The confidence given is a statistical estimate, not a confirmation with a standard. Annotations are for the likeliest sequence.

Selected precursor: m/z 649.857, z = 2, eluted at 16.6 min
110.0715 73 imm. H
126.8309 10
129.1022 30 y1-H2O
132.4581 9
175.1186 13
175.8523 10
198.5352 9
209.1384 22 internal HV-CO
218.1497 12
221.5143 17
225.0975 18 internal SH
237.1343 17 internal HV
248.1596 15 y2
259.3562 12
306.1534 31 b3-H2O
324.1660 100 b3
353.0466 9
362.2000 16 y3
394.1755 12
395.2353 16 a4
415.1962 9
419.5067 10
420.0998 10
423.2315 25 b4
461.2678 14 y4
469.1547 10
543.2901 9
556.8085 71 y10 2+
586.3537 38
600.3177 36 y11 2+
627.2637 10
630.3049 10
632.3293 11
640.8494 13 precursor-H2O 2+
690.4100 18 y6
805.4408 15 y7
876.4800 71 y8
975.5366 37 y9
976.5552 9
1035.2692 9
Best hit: VSHVADTKVNTK (99%)
Bond coverage: 9 of 11 | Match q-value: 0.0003 | Protein match: Melanoma-associated antigen D2 (MAGED2, Q9UNF1) | Location: 126-137 | Taxon: Homo sapiens | Neutral mass: 1297.699 Da

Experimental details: The biological material was derived from Homo sapiens. Conditions of this sample: strain: HEK293; material: cell lysate; extract: GFP-Trap affinity pull-down. The digesting enzyme was trypsin. Recorded with HCD fragmentation (instrument: Q Exactive HF-X).